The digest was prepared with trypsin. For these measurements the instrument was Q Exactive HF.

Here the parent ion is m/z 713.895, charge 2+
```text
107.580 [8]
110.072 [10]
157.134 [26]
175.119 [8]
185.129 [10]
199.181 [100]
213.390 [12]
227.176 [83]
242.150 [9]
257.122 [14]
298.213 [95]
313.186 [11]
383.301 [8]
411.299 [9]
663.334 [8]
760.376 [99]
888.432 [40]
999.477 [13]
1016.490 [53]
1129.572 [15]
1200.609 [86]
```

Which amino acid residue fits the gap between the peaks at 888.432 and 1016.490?
A gap of 128.058 fits glutamine (Q), residue mass 128.059.

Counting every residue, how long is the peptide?
Residues: 12.

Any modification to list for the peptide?
Nope.

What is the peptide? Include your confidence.
- IIAIQQPHTYSR, very high, 99%

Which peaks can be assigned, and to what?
{"110.072": "imm. H", "157.134": "internal IA-CO", "175.119": "y1", "185.129": "internal IA", "199.181": "a2", "227.176": "b2", "242.150": "internal IQ", "257.122": "internal QQ", "298.213": "b3", "313.186": "internal AIQ", "383.301": "a4", "411.299": "b4", "760.376": "y6", "888.432": "y7", "999.477": "y8-NH3", "1016.490": "y8", "1129.572": "y9", "1200.609": "y10"}